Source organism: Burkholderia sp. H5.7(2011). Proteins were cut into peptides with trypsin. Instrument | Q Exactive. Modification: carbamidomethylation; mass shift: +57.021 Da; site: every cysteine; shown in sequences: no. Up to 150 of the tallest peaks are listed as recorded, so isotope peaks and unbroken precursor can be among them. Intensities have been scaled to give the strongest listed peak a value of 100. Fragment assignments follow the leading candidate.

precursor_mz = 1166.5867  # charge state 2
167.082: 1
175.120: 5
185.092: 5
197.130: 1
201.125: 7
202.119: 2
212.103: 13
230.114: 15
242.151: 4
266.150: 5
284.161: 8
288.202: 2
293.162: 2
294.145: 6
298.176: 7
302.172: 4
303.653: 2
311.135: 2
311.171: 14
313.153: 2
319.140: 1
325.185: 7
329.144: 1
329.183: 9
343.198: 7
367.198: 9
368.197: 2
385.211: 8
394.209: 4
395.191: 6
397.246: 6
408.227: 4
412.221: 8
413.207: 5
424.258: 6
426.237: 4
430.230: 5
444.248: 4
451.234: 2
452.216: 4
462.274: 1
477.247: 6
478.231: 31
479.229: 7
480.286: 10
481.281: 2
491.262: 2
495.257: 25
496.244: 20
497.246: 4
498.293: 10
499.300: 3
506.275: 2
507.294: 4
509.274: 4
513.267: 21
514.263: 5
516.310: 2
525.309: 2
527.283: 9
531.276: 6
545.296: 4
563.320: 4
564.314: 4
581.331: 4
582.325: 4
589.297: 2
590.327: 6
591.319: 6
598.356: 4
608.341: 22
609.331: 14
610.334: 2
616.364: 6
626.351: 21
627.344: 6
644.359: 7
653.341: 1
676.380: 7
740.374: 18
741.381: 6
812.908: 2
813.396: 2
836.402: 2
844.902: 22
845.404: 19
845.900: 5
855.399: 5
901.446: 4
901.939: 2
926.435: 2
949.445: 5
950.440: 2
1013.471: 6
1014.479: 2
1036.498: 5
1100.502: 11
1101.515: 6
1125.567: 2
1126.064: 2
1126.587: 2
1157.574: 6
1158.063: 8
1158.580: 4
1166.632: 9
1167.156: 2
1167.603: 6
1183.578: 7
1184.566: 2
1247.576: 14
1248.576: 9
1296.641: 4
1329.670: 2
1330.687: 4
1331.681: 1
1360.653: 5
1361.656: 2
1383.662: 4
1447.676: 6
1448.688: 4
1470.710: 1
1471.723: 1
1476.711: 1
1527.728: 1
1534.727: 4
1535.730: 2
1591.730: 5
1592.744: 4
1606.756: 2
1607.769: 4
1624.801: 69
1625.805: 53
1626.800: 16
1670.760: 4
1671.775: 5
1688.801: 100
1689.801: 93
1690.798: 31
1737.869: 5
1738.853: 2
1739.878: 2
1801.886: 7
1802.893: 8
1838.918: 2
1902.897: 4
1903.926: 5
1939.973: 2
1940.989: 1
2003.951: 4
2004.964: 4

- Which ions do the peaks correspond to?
  175.120: y1 +R; 288.202: y2 +I; 506.275: y4 +AM[+15.9949]; 653.341: y5 +F; 740.374: y6 +S; 855.399: y7 +D; 926.435: y8 +A; 1013.471: y9 +S; 1100.502: y10 +S; 1247.576: y11 +F; 1360.653: y12 +I; 1447.676: y13 +S; 1534.727: y14 +S; 1591.730: y15 +G; 1688.801: y16 +P; 844.902: y16++; 1801.886: y17 +L; 901.446: y17++; 1902.897: y18 +T; 2003.951: y19 +T; 230.114: b2 +QT; 329.183: b3 +V; 430.230: b4 +T; 531.276: b5 +T; 644.359: b6 +L; 676.380: y6-CH4SO; 1036.498: y10-CH4SO; 1183.578: y11-CH4SO; 1624.801: y16-CH4SO; 1670.760: y16-H2O; 1671.775: y16-NH3; 836.402: y16-NH3++; 1737.869: y17-CH4SO; 1838.918: y18-CH4SO; 1939.973: y19-CH4SO; 212.103: b2-H2O; 311.171: b3-H2O; 412.221: b4-H2O; 413.207: b4-NH3; 513.267: b5-H2O; 626.351: b6-H2O; 627.344: b6-NH3; 202.119: a2; 616.364: a6; 1157.574: prec-H2O++; 201.125: internal TV; 284.161: internal TVT-H2O; 302.172: internal TVT; 329.144: internal PGSS; 479.229: internal FAM[+15.9949]I; 589.297: internal PGSSIF; 741.381: y6 M+1; 845.404: y16++ M+1; 845.900: y16++ M+2; 1014.479: y9 M+1; 1248.576: y11 M+1; 1361.656: y12 M+1; 1448.688: y13 M+1; 1535.730: y14 M+1; 1592.744: y15 M+1; 1625.805: y16-CH4SO M+1; 1626.800: y16-CH4SO M+2; 1689.801: y16 M+1; 1690.798: y16 M+2; 1802.893: y17 M+1; 1940.989: y19-CH4SO M+1; 2004.964: y19 M+1

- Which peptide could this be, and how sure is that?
  1. QTVTTLPGSSIFSSADSFAM[+15.9949]IR, probability 0.99

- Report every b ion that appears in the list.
  b2, b3, b4, b5 and b6.

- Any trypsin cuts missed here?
  None.

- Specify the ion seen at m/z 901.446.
  Ion y17++ is the peak at m/z 901.446: the last 17 residues (LPGSSIFSSADSFAMIR), charge 2+.

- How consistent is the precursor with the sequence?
  Expected m/z 1166.5781; deviation +7.4 ppm.